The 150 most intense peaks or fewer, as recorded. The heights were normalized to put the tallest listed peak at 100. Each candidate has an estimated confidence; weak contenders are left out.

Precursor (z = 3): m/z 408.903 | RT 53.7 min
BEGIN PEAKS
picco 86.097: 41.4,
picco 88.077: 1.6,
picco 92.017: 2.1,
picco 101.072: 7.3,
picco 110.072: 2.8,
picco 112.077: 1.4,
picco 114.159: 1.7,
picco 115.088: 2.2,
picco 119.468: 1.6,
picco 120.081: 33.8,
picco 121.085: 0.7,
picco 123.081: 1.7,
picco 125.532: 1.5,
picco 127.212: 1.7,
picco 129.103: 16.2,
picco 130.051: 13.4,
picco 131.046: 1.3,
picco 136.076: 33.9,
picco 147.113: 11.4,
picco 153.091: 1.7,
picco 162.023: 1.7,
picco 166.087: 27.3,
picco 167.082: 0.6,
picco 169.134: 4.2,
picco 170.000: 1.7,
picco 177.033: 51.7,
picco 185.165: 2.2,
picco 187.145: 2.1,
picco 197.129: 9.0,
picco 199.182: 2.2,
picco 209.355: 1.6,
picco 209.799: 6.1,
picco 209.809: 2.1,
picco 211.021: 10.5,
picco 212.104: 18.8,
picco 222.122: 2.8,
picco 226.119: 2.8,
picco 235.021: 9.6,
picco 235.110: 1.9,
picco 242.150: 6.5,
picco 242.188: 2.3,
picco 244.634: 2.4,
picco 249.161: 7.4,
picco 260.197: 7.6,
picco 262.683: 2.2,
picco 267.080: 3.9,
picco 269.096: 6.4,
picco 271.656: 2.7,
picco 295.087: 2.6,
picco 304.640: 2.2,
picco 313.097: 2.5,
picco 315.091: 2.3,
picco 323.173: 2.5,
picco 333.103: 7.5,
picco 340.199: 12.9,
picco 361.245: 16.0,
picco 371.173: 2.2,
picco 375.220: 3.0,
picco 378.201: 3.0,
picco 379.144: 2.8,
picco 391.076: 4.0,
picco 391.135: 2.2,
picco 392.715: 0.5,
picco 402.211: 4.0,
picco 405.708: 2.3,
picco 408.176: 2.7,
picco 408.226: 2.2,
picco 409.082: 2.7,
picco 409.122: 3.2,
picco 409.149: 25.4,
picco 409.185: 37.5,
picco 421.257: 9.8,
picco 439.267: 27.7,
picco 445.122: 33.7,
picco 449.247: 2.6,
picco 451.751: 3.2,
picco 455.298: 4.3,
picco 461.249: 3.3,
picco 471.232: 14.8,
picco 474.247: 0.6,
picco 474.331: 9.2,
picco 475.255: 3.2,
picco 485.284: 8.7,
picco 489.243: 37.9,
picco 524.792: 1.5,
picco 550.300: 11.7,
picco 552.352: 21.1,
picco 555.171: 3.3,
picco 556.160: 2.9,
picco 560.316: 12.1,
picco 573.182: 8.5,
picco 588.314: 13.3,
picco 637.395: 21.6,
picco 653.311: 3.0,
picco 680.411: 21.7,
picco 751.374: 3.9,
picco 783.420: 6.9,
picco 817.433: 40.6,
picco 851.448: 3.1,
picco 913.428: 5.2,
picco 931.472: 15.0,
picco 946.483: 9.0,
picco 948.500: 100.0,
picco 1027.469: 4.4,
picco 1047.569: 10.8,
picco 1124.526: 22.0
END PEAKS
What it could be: {"RTSGSVYITLK": "almost certain, 99%"}
Mods: none
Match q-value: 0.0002
Protein: Signal recognition particle 14 kDa protein (SRP14, P37108)
Position in protein: 21-31
Stretches of unproven order: R1-G4
What each peak is: L/I immonium (86.097) | y1-18 (129.103) | Y immonium (136.076) | y1 (147.113) | y2-18 (242.188) | y2 (260.197) | y3 (361.245) | internal YIT (378.201) | b4 (402.211) | a5 (461.249) | b5-18 (471.232) | y4 (474.331) | b5 (489.243) | a6 (560.316) | b6 (588.314) | y5 (637.395) | b7 (751.374)

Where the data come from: The sample comes from Homo sapiens. The spectra come from peptides that were not subjected to protease digestion. The instrument used was orbitrap.